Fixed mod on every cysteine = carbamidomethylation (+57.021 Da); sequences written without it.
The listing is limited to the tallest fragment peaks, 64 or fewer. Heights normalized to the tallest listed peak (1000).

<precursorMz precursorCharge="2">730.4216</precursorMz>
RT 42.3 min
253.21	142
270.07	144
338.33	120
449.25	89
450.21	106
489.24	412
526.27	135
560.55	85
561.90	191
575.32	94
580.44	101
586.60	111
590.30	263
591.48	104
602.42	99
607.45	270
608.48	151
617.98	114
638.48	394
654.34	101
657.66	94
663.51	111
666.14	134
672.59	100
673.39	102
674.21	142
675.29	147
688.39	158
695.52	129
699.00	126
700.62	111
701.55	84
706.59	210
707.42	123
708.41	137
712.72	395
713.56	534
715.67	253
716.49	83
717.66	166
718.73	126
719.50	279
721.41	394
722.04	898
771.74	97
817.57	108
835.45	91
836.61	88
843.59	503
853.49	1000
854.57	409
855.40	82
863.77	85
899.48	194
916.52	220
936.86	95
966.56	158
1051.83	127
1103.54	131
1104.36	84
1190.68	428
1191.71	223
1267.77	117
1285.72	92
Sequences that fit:
1. IRSHLPIYAFSR [0.99]
Mods: none
Formula: C68H106N20O16
Order taken from the database: I1-R2, P6-I7, Y8-S11
Assignments: b2-17 at 253.21 | b2 at 270.07 | b5-17 at 590.30 | b5-17+i at 591.48 | b5 at 607.45 | parent-18^2 at 721.41 | b7 at 817.57 | y7-18 at 835.45 | y7 at 853.49 | y7+i at 854.57 | y8 at 966.56 | y9 at 1103.54 | y9+i at 1104.36 | y10 at 1190.68 | y10+i at 1191.71 | b11-18 at 1267.77 | b11 at 1285.72

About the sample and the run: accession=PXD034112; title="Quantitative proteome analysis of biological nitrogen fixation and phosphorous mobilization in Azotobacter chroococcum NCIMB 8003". Sample details: organism: Azotobacter chroococcum; strain: NCIMB 8003; material: cells. Cleaved with trypsin. The measurements used Orbitrap Fusion as the mass spectrometer and CID for fragmentation. The fragment scans are low resolution (about ±0.5 m/z).